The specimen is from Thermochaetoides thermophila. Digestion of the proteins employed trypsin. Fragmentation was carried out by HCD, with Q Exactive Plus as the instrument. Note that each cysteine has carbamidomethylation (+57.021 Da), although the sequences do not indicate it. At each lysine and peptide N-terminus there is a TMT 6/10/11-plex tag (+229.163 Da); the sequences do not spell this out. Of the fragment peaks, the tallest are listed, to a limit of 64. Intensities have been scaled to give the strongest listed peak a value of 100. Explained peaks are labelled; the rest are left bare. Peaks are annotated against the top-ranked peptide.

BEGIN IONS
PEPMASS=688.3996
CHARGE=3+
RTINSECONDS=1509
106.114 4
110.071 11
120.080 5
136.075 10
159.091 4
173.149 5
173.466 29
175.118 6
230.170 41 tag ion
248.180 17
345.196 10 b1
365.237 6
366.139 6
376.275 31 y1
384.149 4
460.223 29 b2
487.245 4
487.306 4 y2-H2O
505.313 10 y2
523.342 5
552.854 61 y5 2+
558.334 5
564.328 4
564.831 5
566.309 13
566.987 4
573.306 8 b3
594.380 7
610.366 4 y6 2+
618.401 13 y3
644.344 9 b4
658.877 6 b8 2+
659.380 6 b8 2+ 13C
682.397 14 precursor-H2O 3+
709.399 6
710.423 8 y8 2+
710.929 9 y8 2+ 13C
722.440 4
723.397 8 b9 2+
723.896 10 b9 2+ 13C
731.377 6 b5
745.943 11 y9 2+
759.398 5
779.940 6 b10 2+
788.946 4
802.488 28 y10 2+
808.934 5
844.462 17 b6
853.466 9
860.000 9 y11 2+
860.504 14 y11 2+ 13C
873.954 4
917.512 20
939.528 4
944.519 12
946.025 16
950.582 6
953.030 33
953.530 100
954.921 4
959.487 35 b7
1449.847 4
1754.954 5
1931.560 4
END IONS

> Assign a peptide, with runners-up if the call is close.
DDLASLDKELEK (confidence 99%)

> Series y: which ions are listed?
y1, y2, y3, y5, y6, y8, y9, y10 and y11.

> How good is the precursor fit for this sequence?
The m/z should be 688.3995 in theory, so the error is +0.2 ppm.